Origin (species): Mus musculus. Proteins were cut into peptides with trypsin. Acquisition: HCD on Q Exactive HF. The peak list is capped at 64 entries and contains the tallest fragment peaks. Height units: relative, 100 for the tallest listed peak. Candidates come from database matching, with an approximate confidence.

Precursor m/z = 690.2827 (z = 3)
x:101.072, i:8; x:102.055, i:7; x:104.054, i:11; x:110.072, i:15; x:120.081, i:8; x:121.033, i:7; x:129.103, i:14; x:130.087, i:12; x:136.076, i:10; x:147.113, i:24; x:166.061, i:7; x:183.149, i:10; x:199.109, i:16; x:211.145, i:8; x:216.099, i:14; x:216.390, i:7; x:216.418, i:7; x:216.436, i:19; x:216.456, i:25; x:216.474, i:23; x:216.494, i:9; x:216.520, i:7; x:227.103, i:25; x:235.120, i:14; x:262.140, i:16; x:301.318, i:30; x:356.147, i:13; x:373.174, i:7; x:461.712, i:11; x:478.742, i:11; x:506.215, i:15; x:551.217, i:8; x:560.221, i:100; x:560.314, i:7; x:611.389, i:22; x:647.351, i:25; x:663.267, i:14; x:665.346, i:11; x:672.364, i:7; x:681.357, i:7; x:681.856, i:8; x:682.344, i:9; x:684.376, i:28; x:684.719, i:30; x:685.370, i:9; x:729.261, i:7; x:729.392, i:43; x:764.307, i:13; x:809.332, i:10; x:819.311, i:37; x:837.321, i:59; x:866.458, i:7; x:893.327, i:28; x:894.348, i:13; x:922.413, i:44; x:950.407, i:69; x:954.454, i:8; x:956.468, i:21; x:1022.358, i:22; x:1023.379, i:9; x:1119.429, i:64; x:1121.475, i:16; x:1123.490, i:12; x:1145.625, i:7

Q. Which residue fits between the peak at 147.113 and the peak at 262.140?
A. gap=115.027; residue=aspartate (D); residue mass=115.027

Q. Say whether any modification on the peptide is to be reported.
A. The answer is no.

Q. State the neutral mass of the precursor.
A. Using (m/z − 1.00728) × 3, the mass is 2067.826 Da.

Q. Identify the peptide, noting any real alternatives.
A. MERMDSSLPEEEEDEDK
Estimated confidence: almost certain

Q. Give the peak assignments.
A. y9^2+ (560.221), b8 (950.407), y9 (1119.429), b7 (837.321), a8 (922.413), b7-H2O (819.311), y7 (893.327), int(PE) (227.103), y1 (147.113), y2 (262.140), int(PE-CO) (199.109), y4 (506.215), y1-H2O (129.103), b5 (663.267), y6 (764.307), int(PEE) (356.147), y1-NH3 (130.087), imm(M) (104.054), a7 (809.332), int(LP-CO) (183.149), y9-H2O^2+ (551.217), int(LP) (211.145), y3-H2O (373.174), imm(E) (102.055), int(PEEEED) (729.261)